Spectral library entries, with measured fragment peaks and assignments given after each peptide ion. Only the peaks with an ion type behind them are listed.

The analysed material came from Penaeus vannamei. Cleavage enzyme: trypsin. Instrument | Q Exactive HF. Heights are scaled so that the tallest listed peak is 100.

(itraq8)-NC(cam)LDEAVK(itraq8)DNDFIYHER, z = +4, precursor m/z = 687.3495
MZ 102.055 INT 20 (E immonium)
MZ 110.072 INT 33 (H immonium)
MZ 133.043 INT 43 (C(cam) immonium)
MZ 136.076 INT 28 (Y immonium)
MZ 175.119 INT 44 (y1)
MZ 221.114 INT 14 (y3++)
MZ 229.118 INT 10 (int. LD)
MZ 245.077 INT 26 (int. DE)
MZ 302.646 INT 13 (y4++)
MZ 304.161 INT 19 (y2)
MZ 316.113 INT 10 (int. DEA)
MZ 389.148 INT 11 (int. C(cam)LD)
MZ 419.253 INT 89 (b1)
MZ 441.220 INT 37 (y3)
MZ 548.336 INT 9 (int. K(itraq8)D)
MZ 551.291 INT 14 (a2)
MZ 579.283 INT 73 (b2)
MZ 604.284 INT 100 (y4)
MZ 692.367 INT 26 (b3)
MZ 717.368 INT 43 (y5)
MZ 769.928 INT 12 (b8++)
MZ 777.399 INT 18 (int. K(itraq8)DND)
MZ 807.395 INT 53 (b4)
MZ 820.918 INT 35 (y10++)
MZ 827.445 INT 11 (b9++)
MZ 864.438 INT 37 (y6)
MZ 870.453 INT 28 (y11++)
MZ 905.971 INT 21 (y12++)
MZ 936.435 INT 40 (b5)
MZ 941.969 INT 31 (b11++)
MZ 961.487 INT 10 (y13-H2O++)
MZ 970.497 INT 12 (y13++)
MZ 970.997 INT 18 (y13++ M+1)
MZ 979.464 INT 16 (y7)
MZ 1007.475 INT 34 (b6)
MZ 1028.005 INT 29 (y14++)
MZ 1093.503 INT 20 (y8)
MZ 1208.529 INT 19 (y9)
Estimated confidence: 99%

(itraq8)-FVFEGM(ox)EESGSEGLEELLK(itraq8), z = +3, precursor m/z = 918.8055
MZ 102.056 INT 12 (E immonium)
MZ 274.103 INT 8 (int. ESG)
MZ 372.179 INT 7 (int. LEE)
MZ 451.316 INT 100 (y1)
MZ 551.347 INT 44 (b2)
MZ 564.401 INT 53 (y2)
MZ 677.484 INT 18 (y3)
MZ 698.418 INT 18 (b3)
MZ 806.535 INT 15 (y4)
MZ 827.459 INT 24 (b4)
MZ 884.484 INT 11 (b5)
MZ 935.578 INT 19 (y5)
MZ 1031.517 INT 12 (b6)
MZ 1105.677 INT 11 (y7)
MZ 1160.559 INT 7 (b7)
MZ 1289.609 INT 10 (b8)
Estimated confidence: 99%

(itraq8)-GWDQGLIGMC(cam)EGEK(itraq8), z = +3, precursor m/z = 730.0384
MZ 101.071 INT 29 (Q immonium)
MZ 102.055 INT 32 (E immonium)
MZ 104.053 INT 33 (M immonium)
MZ 133.043 INT 42 (C(cam) immonium)
MZ 451.315 INT 100 (y1)
MZ 637.379 INT 74 (y3)
MZ 663.334 INT 38 (b3)
MZ 766.428 INT 27 (y4)
MZ 848.418 INT 92 (b5)
MZ 926.451 INT 24 (y5)
MZ 933.507 INT 26 (a6)
MZ 961.502 INT 87 (b6)
MZ 1074.594 INT 25 (b7)
MZ 1114.521 INT 21 (y7)
MZ 1131.611 INT 26 (b8)
Estimated confidence: 99%

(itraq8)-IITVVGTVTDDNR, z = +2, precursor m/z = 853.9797
MZ 158.093 INT 8 (y1-NH3)
MZ 175.119 INT 30 (y1)
MZ 272.133 INT 9 (y2-NH3)
MZ 289.161 INT 88 (y2)
MZ 305.209 INT 37 (whole tag)
MZ 390.296 INT 19 (a1)
MZ 404.188 INT 22 (y3)
MZ 418.293 INT 100 (b1)
MZ 531.377 INT 26 (b2)
MZ 614.413 INT 10 (b3-H2O)
MZ 632.423 INT 12 (b3)
MZ 731.492 INT 8 (b4)
MZ 830.564 INT 7 (b5)
MZ 877.396 INT 16 (y8)
MZ 976.461 INT 18 (y9)
MZ 1075.537 INT 12 (y10)
MZ 1176.578 INT 23 (y11)
MZ 1289.668 INT 36 (y12)
Estimated confidence: 99%

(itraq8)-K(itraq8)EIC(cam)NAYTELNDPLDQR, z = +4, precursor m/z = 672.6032
MZ 101.071 INT 9 (Q immonium)
MZ 102.055 INT 19 (E immonium)
MZ 136.076 INT 73 (Y immonium)
MZ 175.119 INT 29 (y1)
MZ 231.098 INT 8 (int. TE)
MZ 303.177 INT 73 (y2)
MZ 305.209 INT 22 (whole tag)
MZ 314.673 INT 14 (y5++)
MZ 326.172 INT 7 (int. DPL)
MZ 369.258 INT 10 (b1++)
MZ 418.200 INT 10 (y3)
MZ 433.779 INT 22 (b2++)
MZ 490.321 INT 24 (b3++)
MZ 531.290 INT 11 (y4)
MZ 570.337 INT 11 (b4++)
MZ 627.358 INT 50 (b5++)
MZ 628.342 INT 100 (y5)
MZ 662.876 INT 74 (b6++)
MZ 743.369 INT 10 (y6)
MZ 744.403 INT 23 (b7++)
MZ 785.927 INT 20 (b8-H2O++)
MZ 794.933 INT 10 (b8++)
MZ 850.450 INT 10 (b9-H2O++)
MZ 857.411 INT 22 (y7)
MZ 859.451 INT 20 (b9++)
Estimated confidence: 99%

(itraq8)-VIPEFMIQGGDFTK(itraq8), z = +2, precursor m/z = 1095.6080
MZ 227.102 INT 4 (int. PE)
MZ 305.210 INT 16 (whole tag)
MZ 374.169 INT 7 (int. PEF)
MZ 376.283 INT 12 (a1)
MZ 404.278 INT 100 (b1)
MZ 451.315 INT 12 (y1)
MZ 489.368 INT 8 (a2)
MZ 505.209 INT 5 (int. PEFM)
MZ 517.362 INT 49 (b2)
MZ 552.364 INT 5 (y2)
MZ 618.293 INT 4 (int. PEFMI)
MZ 699.431 INT 10 (y3)
MZ 743.458 INT 3 (b4)
MZ 746.350 INT 2 (int. PEFMIQ)
MZ 814.459 INT 2 (y4)
MZ 871.486 INT 2 (y5)
MZ 890.528 INT 3 (b5)
MZ 928.501 INT 9 (y6)
MZ 1021.566 INT 4 (b6)
MZ 1038.555 INT 1 (y7-H2O)
MZ 1039.535 INT 3 (y7-NH3)
MZ 1056.559 INT 4 (y7)
MZ 1134.650 INT 2 (b7)
MZ 1169.646 INT 3 (y8)
MZ 1300.690 INT 2 (y9)
MZ 1491.774 INT 1 (b11)
MZ 1673.846 INT 10 (y12)
MZ 1786.936 INT 2 (y13)
Estimated confidence: 99%